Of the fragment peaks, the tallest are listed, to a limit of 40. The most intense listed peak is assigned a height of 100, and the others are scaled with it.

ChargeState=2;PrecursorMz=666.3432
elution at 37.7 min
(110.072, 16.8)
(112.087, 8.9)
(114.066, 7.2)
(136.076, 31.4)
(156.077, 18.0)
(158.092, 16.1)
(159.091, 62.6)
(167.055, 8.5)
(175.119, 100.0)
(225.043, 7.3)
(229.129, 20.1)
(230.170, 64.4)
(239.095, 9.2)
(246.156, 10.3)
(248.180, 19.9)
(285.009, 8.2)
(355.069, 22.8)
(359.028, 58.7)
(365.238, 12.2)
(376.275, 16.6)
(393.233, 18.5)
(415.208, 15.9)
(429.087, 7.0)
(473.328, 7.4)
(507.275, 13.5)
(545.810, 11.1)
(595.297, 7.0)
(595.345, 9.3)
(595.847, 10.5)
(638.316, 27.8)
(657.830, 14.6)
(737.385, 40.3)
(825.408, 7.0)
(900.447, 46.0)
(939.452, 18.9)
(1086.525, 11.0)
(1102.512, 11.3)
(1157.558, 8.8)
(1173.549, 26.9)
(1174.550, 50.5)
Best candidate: (tmt)-YNMVYWAR 0.99
Explained intensity: 63%
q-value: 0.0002
Protein's organism: Oceanidesulfovibrio marinus
Observed mass: 1330.672 Da
Order not fixed by the main ion series: none
Fragment assignments: {"175.119": "y1", "246.156": "y2", "595.297": "y4", "825.408": "y6", "939.452": "y7", "393.233": "b1", "507.275": "b2", "638.316": "b3", "737.385": "b4", "900.447": "b5", "1086.525": "b6", "1157.558": "b7", "158.092": "y1-NH3", "229.129": "y2-NH3", "415.208": "y3-NH3", "365.238": "a1", "657.830": "precursor-NH3^2", "112.087": "immonium R-NH3", "136.076": "immonium Y", "159.091": "immonium W", "230.170": "cleaved tag"}

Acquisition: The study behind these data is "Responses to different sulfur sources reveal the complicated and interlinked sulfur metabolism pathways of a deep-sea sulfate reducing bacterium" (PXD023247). The sample comes from Oceanidesulfovibrio marinus. Sample details: run type: fraction series; strain: CS1; material: cells. The peptides result from digestion with trypsin. The fragmentation method was HCD, and the measurements were made on Q Exactive Plus.